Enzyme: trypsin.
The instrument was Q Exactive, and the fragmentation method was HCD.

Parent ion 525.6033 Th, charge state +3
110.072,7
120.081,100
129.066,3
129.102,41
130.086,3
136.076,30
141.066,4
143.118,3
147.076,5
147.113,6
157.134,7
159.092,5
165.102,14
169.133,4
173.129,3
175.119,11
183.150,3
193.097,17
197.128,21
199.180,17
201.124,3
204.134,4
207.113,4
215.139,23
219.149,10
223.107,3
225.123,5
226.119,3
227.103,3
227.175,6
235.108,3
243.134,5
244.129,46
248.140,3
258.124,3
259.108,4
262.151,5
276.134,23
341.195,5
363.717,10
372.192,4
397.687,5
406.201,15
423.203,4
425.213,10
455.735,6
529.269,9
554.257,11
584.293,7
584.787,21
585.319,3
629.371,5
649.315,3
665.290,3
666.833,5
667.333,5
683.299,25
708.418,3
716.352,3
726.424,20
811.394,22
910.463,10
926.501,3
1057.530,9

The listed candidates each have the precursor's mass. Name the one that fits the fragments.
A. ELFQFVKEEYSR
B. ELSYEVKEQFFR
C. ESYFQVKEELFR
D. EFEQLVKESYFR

Select A (ELFQFVKEEYSR). Matches (b and y ions) = 13 for A, 4 for B, 1 for C and 2 for D.

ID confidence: 99%
Ion assignments: 120.081 is F immonium, 136.076 is Y immonium, 175.119 is y1, 215.139 is a2, 225.123 is b2-H2O, 243.134 is b2, 248.140 is int(FQ-CO), 262.151 is y2, 276.134 is int(FQ), 372.192 is b3-H2O, 397.687 is y6-NH3(2+), 406.201 is y6(2+), 423.203 is int(FQF), 425.213 is y3, 455.735 is y7(2+), 529.269 is y8(2+), 554.257 is y4, 584.293 is y9-H2O(2+), 584.787 is y9-NH3(2+), 665.290 is y5-H2O, 666.833 is y10(2+), 667.333 is y10(2+)+i, 683.299 is y5, 811.394 is y6, 910.463 is y7, 1057.530 is y8